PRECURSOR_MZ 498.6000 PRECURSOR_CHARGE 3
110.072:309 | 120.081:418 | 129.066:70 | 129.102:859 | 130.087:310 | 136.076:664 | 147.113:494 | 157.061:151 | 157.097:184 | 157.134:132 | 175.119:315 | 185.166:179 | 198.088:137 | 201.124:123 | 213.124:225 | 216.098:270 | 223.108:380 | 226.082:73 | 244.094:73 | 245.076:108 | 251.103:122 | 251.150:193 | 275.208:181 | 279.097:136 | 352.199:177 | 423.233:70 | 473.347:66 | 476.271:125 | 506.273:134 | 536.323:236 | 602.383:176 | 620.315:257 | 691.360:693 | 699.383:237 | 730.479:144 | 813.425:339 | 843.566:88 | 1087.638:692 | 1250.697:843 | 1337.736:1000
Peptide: [Formyl]-GASYDEIKEVVKK
Conf.: 65%
Runners-up: GAS[Formyl]YDEIKEVVKK (15%)
Precursor neutral mass: 1492.778 Da
Identified fragments, taking the likeliest candidate:
110.072:309 none | 120.081:418 none | 129.066:70 a2 | 129.102:859 y1-H2O | 130.087:310 y1-NH3 | 136.076:664 immonium Y | 147.113:494 y1 | 157.061:151 b2 | 157.097:184 none | 157.134:132 none | 175.119:315 none | 185.166:179 none | 198.088:137 none | 201.124:123 none | 213.124:225 none | 216.098:270 a3 | 223.108:380 internal-SY-CO | 226.082:73 b3-H2O | 244.094:73 b3 | 245.076:108 internal-DE | 251.103:122 internal-SY | 251.150:193 none | 275.208:181 y2 | 279.097:136 internal-YD | 352.199:177 none | 423.233:70 none | 473.347:66 y4 | 476.271:125 none | 506.273:134 none | 536.323:236 none | 602.383:176 y5 | 620.315:257 none | 691.360:693 none | 699.383:237 none | 730.479:144 y6 | 813.425:339 none | 843.566:88 y7 | 1087.638:692 y9 | 1250.697:843 y10 | 1337.736:1000 y11

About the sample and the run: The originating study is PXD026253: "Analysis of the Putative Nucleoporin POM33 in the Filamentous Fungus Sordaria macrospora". The biological source of the sample is Sordaria macrospora. The study asks which proteins interact with the putative nucleoporin POM33 in Sordaria macrospora, and whether it anchors the STRIPAK complex. TagRFP-T pulldowns from a POM33-TagRFP-T complemented deletion strain were compared with a free TagRFP-T control strain, with three biological replicates in two independent experiments, followed by label-free quantification. Experimental condition: material: mycelium; medium: biomalt maize medium (BMM), liquid; time: 3 days growth; extract: anti-TagRFP-T pulldown, in-gel tryptic digest. The proteins had been digested by trypsin. Spectra were acquired on Q Exactive HF. Where isotope peaks gave a fragment's charge, it was converted to its singly charged m/z.